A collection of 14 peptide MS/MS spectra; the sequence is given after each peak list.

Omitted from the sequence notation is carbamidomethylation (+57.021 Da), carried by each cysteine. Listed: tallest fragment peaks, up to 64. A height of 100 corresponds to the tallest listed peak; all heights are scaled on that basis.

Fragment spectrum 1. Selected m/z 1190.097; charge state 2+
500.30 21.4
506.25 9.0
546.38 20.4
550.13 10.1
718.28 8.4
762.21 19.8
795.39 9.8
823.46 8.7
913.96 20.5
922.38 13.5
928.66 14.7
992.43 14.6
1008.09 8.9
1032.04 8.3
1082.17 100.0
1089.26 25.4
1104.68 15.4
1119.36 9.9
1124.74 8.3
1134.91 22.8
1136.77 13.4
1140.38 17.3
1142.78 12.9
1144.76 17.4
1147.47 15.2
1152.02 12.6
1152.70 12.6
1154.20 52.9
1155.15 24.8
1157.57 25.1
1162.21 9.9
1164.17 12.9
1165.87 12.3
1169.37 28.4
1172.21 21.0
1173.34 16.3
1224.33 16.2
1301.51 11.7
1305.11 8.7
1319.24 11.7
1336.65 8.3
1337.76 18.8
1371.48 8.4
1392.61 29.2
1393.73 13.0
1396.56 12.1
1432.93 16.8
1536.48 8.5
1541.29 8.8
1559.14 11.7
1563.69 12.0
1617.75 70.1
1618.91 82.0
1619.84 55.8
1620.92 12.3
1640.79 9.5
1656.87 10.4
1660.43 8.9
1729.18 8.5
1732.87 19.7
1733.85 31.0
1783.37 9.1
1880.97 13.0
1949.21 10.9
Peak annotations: 1392.61 y(12) | 1617.75 y(14) +PQ | 1732.87 y(15) +D | 1082.17 y(19)(2+) | 500.30 b(5) | 762.21 b(7) +FD | 1157.57 b(11) | 1371.48 b(13) +DV | 1140.38 b(11)-NH3 | 1393.73 y(12)+i | 1618.91 y(14)+i
Proposed peptide: TDPSVFDPQGLDVYQWVITAK [0.90]

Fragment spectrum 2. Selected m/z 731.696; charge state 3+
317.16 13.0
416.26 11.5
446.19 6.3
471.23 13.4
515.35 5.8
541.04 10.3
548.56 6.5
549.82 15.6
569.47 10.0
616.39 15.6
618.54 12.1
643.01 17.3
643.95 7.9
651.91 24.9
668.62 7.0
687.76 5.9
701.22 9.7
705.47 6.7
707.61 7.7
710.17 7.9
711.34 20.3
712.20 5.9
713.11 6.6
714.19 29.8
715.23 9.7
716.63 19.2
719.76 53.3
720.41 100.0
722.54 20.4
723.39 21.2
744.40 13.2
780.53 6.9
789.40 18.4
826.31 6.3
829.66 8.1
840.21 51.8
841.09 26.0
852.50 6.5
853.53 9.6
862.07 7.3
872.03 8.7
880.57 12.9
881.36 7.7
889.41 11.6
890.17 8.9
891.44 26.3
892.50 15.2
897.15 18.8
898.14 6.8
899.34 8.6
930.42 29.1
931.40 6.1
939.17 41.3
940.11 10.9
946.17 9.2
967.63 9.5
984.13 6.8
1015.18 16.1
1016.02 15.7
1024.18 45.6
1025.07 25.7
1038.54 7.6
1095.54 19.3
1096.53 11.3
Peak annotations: 317.16 y(3) +GLK | 416.26 y(4) +V | 515.35 y(5) +V | 616.39 y(6) +T | 744.40 y(7) +Q | 891.44 y(8) +F | 446.19 y(8)(2+) | 1038.54 y(9) +F | 1095.54 y(10) +G | 548.56 y(10)(2+) | 862.07 y(17)(2+) | 471.23 b(4) | 826.31 b(8) | 549.82 b(11)(2+) +NGT | 651.91 b(13)(2+) +GF | 789.40 b(15)(2+) +FQ | 840.21 b(16)(2+) +T | 889.41 b(17)(2+) +V | 939.17 b(18)(2+) +V | 967.63 b(19)(2+) +G | 1024.18 b(20)(2+) +L | 984.13 y(19)-H2O(2+) | 780.53 b(15)-H2O(2+) | 880.57 b(17)-H2O(2+) | 1015.18 b(20)-H2O(2+) | 892.50 y(8)+i | 1096.53 y(10)+i
Proposed peptide: HADFPGSNNGTGFFQTVVGLK [0.99]

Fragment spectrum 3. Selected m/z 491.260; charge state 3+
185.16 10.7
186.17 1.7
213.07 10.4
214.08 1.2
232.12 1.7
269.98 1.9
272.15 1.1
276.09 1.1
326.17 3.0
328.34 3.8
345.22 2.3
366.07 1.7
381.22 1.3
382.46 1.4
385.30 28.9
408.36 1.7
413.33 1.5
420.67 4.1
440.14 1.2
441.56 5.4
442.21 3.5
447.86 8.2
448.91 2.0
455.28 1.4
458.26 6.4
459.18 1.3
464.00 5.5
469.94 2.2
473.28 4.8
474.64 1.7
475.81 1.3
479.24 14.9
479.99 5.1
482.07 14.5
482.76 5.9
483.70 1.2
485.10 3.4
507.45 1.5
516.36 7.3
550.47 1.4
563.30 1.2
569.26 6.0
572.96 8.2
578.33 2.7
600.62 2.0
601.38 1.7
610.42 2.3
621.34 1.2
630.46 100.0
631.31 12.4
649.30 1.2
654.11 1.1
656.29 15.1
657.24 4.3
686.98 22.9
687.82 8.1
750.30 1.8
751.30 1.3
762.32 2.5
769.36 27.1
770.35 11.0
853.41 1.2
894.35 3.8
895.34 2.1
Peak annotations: 447.86 y(7)(2+) | 516.36 y(8)(2+) +H | 572.96 y(9)(2+) +I | 630.46 y(10)(2+) +D | 686.98 y(11)(2+) +L | 213.07 b(2) +VL | 328.34 b(3) +D | 441.56 b(4) +I | 578.33 b(5) +H | 185.16 a(2)
Proposed peptide: VLDIHPEEVHQR [0.99]

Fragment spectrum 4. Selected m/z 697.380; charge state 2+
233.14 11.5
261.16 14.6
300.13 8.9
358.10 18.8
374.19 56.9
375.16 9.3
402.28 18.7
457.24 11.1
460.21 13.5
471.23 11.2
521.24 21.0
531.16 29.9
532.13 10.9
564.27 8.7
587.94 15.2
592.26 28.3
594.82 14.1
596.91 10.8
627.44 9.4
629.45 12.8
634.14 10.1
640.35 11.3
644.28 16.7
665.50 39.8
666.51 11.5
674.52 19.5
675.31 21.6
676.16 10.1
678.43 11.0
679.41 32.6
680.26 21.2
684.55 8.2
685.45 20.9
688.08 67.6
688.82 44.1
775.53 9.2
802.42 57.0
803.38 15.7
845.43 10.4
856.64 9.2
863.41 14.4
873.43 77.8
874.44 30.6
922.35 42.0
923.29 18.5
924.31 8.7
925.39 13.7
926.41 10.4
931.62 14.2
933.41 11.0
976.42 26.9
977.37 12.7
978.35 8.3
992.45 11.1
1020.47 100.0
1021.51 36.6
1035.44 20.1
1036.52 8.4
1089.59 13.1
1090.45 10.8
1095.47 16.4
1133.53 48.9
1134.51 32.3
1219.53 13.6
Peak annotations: 402.28 y(3) +NIR | 531.16 y(4) +E | 644.28 y(5) +L | 802.42 y(7) +TG | 873.43 y(8) +A | 1020.47 y(9) +F | 1133.53 y(10) +L | 261.16 b(2) +M[Oxidation]I | 374.19 b(3) +L | 521.24 b(4) +F | 592.26 b(5) +A | 863.41 b(8) +TGL | 992.45 b(9) +E | 1219.53 b(11) +NI | 675.31 b(6)-H2O | 845.43 b(8)-H2O | 233.14 a(2) | 564.27 a(5) | 688.08 p-H2O(2+) | 375.16 b(3)+i | 532.13 y(4)+i | 676.16 b(6)-H2O+i | 803.38 y(7)+i | 874.44 y(8)+i | 1021.51 y(9)+i | 1134.51 y(10)+i
Proposed peptide: M[Oxidation]ILFATGLENIR [0.99]

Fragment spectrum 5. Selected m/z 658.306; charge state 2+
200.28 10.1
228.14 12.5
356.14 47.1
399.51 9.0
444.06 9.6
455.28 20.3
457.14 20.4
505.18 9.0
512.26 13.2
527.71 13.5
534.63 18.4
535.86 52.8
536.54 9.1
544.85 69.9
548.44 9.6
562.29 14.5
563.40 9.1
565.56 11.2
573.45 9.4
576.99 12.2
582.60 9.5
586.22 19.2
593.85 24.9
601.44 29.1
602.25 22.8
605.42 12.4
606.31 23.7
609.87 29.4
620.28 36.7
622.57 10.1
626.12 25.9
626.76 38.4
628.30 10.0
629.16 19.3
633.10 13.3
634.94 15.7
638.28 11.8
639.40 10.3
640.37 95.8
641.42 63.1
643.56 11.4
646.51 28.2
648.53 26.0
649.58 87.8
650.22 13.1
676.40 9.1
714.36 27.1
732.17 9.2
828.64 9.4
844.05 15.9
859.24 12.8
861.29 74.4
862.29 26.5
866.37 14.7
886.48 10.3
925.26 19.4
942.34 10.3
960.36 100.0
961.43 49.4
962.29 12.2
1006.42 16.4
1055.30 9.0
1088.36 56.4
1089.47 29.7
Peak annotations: 457.14 y(3) +M[Oxidation]YK | 586.22 y(4) +E | 714.36 y(5) +Q | 861.29 y(6) +M[Oxidation] | 960.36 y(7) +V | 1088.36 y(8) +Q | 544.85 y(8)(2+) | 601.44 y(9)(2+) +L | 228.14 b(2) +NL | 356.14 b(3) +Q | 455.28 b(4) +V | 1006.42 b(8) | 942.34 y(7)-H2O | 535.86 y(8)-H2O(2+) | 649.58 p-H2O(2+) | 862.29 y(6)+i | 961.43 y(7)+i | 1089.47 y(8)+i
Proposed peptide: NLQVM[Oxidation]QEM[Oxidation]YK [0.99]

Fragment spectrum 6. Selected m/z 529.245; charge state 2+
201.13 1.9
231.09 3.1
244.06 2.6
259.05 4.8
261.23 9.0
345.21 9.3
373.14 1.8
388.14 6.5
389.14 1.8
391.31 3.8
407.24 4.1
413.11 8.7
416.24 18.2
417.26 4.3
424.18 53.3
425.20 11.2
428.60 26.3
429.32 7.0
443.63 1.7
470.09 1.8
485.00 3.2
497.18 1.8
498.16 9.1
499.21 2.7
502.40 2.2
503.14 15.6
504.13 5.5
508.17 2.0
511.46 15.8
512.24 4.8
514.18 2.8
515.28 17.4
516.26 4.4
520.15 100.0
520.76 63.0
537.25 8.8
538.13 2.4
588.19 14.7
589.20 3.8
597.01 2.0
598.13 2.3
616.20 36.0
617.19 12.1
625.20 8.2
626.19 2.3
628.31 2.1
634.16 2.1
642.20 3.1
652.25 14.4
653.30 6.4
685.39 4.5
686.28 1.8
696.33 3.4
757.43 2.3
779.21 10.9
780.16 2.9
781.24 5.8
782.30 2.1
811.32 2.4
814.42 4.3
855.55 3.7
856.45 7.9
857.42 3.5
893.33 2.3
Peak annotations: 261.23 y(2) +NK | 424.18 y(3) +Y | 537.25 y(4) +I | 652.25 y(5) +D | 781.24 y(6) +E | 634.16 b(5) | 244.06 y(2)-NH3 | 259.05 b(2)-H2O | 388.14 b(3)-H2O | 503.14 b(4)-H2O | 616.20 b(5)-H2O | 779.21 b(6)-H2O | 893.33 b(7)-H2O | 520.15 p-H2O(2+) | 389.14 b(3)-H2O+i | 425.20 y(3)+i | 504.13 b(4)-H2O+i | 538.13 y(4)+i | 617.19 b(5)-H2O+i | 653.30 y(5)+i | 780.16 b(6)-H2O+i | 782.30 y(6)+i
Proposed peptide: EFEDIYNK [0.99]

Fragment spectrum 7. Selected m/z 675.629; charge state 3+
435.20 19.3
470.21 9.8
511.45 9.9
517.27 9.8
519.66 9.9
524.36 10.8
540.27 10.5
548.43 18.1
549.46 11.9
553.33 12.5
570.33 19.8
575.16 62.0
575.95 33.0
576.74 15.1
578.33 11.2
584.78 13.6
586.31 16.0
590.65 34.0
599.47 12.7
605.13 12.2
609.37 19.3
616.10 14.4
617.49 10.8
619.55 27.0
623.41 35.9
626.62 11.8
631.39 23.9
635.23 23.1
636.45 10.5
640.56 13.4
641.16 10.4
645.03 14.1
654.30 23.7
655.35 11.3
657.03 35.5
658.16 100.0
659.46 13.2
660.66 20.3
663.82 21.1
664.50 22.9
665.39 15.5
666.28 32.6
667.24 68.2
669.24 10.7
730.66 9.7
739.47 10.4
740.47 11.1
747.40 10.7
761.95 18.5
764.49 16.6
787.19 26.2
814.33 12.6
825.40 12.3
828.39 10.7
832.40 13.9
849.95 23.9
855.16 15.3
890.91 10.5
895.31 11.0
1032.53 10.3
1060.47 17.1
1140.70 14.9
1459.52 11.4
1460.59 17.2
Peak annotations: 435.20 y(3) +CQK | 548.43 y(4) +L | 635.23 y(5) +S | 764.49 y(6) +E | 849.95 y(15)(2+) | 631.39 b(11)(2+) | 739.47 b(13)(2+) +ES | 747.40 y(6)-NH3 | 666.28 b(6)-H2O | 667.24 b(6)-NH3 | 814.33 b(7)-NH3
Proposed peptide: YYGGNEFIDMAESLCQK [0.90]

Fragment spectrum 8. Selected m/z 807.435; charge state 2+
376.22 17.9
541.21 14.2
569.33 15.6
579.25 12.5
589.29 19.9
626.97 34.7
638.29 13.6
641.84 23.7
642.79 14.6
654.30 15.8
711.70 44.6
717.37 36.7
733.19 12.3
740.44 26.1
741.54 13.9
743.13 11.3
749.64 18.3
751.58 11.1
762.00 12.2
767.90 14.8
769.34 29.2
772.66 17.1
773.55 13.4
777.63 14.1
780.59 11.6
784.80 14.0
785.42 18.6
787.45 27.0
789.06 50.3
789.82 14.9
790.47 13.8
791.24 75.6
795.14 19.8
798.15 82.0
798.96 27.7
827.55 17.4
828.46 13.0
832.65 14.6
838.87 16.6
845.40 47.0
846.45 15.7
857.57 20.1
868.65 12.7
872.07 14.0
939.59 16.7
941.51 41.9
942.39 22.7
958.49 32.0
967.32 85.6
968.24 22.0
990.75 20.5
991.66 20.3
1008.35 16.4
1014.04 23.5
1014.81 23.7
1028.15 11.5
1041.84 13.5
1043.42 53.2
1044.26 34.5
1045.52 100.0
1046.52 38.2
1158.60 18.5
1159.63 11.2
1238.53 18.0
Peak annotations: 376.22 y(3) +NSR | 589.29 y(5) +NV | 717.37 y(6) +Q | 845.40 y(7) +Q | 958.49 y(8) +L | 1045.52 y(9) +S | 1158.60 y(10) +L | 569.33 b(6) | 769.34 b(8) +SL | 941.51 y(8)-NH3 | 638.29 b(7)-H2O | 798.15 p-H2O(2+) | 846.45 y(7)+i | 942.39 y(8)-NH3+i | 1046.52 y(9)+i | 1159.63 y(10)+i
Proposed peptide: LGGDLLSLQQNVNSR [0.99]

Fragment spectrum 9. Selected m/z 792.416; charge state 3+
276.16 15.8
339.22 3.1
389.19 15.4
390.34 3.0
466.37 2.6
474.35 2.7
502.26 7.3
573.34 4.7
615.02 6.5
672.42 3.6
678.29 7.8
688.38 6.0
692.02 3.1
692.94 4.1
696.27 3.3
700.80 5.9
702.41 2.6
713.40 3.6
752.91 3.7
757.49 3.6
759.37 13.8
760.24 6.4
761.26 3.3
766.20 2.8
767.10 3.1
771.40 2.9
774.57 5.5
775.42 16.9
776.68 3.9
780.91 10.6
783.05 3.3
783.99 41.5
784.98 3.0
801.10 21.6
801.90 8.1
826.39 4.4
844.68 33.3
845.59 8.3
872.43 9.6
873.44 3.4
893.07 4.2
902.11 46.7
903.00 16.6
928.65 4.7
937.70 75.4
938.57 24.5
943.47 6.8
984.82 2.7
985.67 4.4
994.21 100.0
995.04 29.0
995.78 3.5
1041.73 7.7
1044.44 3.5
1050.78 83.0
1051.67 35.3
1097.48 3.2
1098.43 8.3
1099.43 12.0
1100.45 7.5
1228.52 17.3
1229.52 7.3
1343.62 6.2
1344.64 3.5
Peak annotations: 801.10 y(15)(2+) | 844.68 y(16)(2+) +S | 902.11 y(17)(2+) +D | 937.70 y(18)(2+) +A | 994.21 y(19)(2+) +I | 389.19 b(3) +FQI | 502.26 b(4) +I | 573.34 b(5) +A | 688.38 b(6) +D | 775.42 b(7) +S | 872.43 b(8) +P | 1098.43 b(10) +PE | 713.40 y(7)-H2O | 276.16 y(2) or b(2) | 1050.78 y(20)(2+) or b(20)(2+) | 390.34 b(3)+i | 873.44 b(8)+i
Proposed peptide: FQIIADSPPEYIGGRPTLSGTR [0.90]

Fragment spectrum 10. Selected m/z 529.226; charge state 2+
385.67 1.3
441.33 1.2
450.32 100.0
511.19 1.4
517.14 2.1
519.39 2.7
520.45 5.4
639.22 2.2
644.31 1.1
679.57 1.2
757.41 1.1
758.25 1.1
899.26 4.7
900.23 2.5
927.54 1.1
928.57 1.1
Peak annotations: 639.22 y(5) | 899.26 y(7) +PY | 450.32 y(7)(2+) | 520.45 p-H2O(2+) | 900.23 y(7)+i
Proposed peptide: SAPYSMMDR [0.90]

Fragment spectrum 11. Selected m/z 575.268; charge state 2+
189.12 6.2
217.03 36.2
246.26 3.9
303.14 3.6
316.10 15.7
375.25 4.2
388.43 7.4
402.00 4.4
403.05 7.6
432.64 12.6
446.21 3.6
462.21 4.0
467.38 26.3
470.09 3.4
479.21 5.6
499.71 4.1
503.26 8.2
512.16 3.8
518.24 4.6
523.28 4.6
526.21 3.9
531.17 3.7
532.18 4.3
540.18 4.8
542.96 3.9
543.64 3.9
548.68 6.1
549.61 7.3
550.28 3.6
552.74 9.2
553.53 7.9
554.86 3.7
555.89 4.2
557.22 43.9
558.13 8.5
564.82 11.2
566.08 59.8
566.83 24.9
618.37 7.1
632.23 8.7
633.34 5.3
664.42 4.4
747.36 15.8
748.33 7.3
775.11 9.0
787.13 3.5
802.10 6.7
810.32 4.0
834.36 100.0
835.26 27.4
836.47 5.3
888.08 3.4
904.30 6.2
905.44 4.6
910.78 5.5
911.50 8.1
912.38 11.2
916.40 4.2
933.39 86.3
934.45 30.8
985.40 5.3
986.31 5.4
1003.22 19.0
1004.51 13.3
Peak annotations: 246.26 y(2) +VK | 375.25 y(3) +E | 503.26 y(4) +Q | 632.23 y(5) +E | 747.36 y(6) +D | 834.36 y(7) +S | 933.39 y(8) +V | 467.38 y(8)(2+) | 217.03 b(2) +SE | 316.10 b(3) +V | 403.05 b(4) +S | 518.24 b(5) +D | 904.30 b(8) +EQE | 916.40 y(8)-NH3 | 985.40 b(9)-H2O | 986.31 b(9)-NH3 | 189.12 a(2) | 566.08 p-H2O(2+) | 748.33 y(6)+i | 835.26 y(7)+i | 905.44 b(8)+i | 934.45 y(8)+i
Proposed peptide: SEVSDEQEVK [0.99]

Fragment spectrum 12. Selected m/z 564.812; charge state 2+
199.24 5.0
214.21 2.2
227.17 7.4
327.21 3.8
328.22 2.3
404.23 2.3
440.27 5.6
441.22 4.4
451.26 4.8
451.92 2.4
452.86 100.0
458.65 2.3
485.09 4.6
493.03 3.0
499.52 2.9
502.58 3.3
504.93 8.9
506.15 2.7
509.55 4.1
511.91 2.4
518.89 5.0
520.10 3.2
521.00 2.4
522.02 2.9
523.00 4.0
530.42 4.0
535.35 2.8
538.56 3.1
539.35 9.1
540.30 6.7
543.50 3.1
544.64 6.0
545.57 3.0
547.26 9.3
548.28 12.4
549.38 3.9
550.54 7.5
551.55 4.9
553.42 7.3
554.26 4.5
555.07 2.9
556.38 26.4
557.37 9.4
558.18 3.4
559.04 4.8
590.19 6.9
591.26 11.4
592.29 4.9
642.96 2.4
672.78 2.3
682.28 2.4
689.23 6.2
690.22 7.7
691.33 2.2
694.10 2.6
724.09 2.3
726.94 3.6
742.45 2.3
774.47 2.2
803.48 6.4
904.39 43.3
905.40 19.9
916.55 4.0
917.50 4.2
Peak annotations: 404.23 y(3) +NDR | 590.19 y(4) +W | 689.23 y(5) +V | 214.21 b(2) +VN | 327.21 b(3) +L | 440.27 b(4) +L | 539.35 b(5) +V
Proposed peptide: VNLLVWNDR [0.90]

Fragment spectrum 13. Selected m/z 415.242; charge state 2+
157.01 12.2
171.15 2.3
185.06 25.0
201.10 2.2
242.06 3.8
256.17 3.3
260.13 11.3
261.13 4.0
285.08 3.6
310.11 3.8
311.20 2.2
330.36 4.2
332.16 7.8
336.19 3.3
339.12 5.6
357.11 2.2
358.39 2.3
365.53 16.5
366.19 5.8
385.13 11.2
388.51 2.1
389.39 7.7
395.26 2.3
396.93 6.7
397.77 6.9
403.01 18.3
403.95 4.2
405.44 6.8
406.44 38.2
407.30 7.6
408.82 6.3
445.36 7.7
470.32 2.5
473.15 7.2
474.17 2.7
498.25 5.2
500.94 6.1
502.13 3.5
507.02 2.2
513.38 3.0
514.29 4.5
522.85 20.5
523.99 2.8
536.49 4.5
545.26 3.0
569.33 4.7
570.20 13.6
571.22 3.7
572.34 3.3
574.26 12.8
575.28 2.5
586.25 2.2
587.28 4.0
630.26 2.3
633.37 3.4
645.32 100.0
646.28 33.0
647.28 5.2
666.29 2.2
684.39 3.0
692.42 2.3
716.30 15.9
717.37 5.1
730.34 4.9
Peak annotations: 261.13 y(2) +NK | 332.16 y(3) +A | 574.26 y(5) +EI | 645.32 y(6) +A | 716.30 y(7) +A | 185.06 b(2) +LA | 256.17 b(3) +A | 385.13 b(4) +E | 498.25 b(5) +I | 569.33 b(6) +A | 666.29 b(7)-NH3 | 157.01 a(2) | 406.44 p-H2O(2+) | 575.28 y(5)+i | 646.28 y(6)+i | 717.37 y(7)+i
Proposed peptide: LAAEIANK [0.99]

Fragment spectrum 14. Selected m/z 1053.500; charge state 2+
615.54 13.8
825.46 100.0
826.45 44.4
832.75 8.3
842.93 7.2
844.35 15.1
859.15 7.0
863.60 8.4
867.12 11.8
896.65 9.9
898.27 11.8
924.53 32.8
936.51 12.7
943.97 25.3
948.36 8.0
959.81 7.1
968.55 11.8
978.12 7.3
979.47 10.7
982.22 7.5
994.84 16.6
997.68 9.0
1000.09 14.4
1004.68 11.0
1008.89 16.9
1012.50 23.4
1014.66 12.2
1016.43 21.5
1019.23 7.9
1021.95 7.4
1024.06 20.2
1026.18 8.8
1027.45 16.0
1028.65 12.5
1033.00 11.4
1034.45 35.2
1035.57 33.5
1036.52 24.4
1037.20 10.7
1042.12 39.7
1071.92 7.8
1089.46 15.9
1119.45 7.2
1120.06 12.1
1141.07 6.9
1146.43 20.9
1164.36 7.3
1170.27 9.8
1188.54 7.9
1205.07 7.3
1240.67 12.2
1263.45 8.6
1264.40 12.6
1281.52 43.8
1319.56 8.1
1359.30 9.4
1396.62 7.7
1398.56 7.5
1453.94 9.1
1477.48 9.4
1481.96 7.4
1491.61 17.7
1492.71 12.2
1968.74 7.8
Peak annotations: 825.46 y(8) | 924.53 y(9) +V | 1281.52 b(12) | 1491.61 b(14) +PL | 1164.36 b(11)-H2O | 1263.45 b(12)-H2O | 826.45 y(8)+i | 1492.71 b(14)+i
Proposed peptide: DM[Oxidation]TEDTGTESVVPLPNVSAK [0.90]

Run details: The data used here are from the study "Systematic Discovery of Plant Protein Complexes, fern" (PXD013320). The sample material stems from Ceratopteris richardii. Protein cleavage by trypsin. Which instrument? Orbitrap Fusion. Fragment masses are of low resolution, good to about 0.5 m/z.